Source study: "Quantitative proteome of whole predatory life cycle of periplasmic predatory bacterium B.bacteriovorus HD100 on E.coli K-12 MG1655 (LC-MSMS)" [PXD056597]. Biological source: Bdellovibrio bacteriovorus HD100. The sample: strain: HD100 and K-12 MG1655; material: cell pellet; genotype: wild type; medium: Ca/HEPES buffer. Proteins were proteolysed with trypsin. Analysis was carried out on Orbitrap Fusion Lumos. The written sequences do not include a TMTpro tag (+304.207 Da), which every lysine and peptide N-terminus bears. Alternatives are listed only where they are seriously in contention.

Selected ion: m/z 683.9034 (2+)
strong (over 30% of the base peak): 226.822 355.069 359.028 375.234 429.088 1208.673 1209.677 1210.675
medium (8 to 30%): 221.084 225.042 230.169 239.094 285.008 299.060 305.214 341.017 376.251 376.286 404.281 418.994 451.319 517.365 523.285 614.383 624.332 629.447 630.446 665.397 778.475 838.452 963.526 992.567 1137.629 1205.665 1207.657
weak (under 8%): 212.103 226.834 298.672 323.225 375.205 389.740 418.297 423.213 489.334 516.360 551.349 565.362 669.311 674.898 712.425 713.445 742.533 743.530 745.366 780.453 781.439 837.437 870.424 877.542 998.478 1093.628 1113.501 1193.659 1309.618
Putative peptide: VFNIVDTVR (very strong)
PTMs: only the fixed ones
Chemical formula: C56[13C]7H104N14[15N]2O17
Bond coverage: 7 of 8
Organism: Bdellovibrio bacteriovorus
Stretches of unproven order: V8-R9
Peak labels:
375.234	y3
404.281	b1
665.397	b3
963.526	y8
305.214	whole tag
992.567	b6
778.475	b4
376.286	a1
877.542	b5
1093.628	b7
551.349	b2
674.898	prec-H2O++
Probable co-eluting peptide: LVILPVDQGFEHGPAR, charge 3, m/z 684.72; its peaks: b2 517.365, b3 630.446, b4 743.530, y8 870.424, y9 998.478, y10 1113.501, y12 1309.618